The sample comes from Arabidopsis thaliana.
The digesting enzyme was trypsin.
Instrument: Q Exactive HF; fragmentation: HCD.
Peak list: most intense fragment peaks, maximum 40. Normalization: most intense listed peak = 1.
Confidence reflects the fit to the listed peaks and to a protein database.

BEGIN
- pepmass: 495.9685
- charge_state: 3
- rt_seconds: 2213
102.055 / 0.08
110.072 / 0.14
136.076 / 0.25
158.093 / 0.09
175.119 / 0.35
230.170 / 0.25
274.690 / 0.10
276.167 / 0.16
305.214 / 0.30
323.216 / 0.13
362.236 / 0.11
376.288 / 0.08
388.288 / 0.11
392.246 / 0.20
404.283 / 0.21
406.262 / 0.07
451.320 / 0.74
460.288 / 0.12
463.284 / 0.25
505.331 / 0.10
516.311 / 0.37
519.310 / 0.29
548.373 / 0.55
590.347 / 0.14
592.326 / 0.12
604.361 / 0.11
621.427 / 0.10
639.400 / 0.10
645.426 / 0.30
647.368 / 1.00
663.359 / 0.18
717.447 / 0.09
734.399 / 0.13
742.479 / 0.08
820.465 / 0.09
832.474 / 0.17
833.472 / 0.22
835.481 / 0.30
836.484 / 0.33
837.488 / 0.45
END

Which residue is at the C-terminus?
Lysine, written K.

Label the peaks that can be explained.
451.32 -> y1 | 548.37 -> y2 | 274.69 -> y2^2 | 645.43 -> y3 | 323.22 -> y3^2 | 742.48 -> y4 | 404.28 -> b1 | 519.31 -> b2 | 590.35 -> b3 | 647.37 -> b4 | 376.29 -> a1 | 305.21 -> cleaved tag

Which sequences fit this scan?
#1 [+304.2071]-VN[+0.9840]AGPPPPK[+304.2071] (confident)

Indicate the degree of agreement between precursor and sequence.
Theoretical m/z = 495.9689, thus error = -0.8 ppm.